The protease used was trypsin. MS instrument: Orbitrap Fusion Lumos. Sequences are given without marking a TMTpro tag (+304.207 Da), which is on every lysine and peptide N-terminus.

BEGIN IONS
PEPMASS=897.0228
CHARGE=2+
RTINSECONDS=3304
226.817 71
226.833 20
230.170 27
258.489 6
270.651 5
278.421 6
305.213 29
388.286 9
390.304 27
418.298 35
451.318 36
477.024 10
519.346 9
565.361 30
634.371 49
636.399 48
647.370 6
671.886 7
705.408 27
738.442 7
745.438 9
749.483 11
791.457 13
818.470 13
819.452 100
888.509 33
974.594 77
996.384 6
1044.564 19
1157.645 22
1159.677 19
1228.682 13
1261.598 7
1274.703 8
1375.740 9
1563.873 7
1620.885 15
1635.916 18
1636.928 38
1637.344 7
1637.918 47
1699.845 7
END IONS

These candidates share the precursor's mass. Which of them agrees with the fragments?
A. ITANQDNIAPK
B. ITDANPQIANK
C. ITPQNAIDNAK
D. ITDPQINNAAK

B

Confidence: firm, 99%
Peak labels:
b5	819.45
y6	974.59
b3	634.37
y3	636.40
y1	451.32
b1	418.30
precursor-17^2+	888.51
y2	565.36
intact tag	305.21
b4	705.41
a1	390.30
b8	1157.65
y8	1159.68
b7	1044.56
a5	791.46
b9	1228.68
y4	749.48
y10	1375.74
b2	519.35
y9	1274.70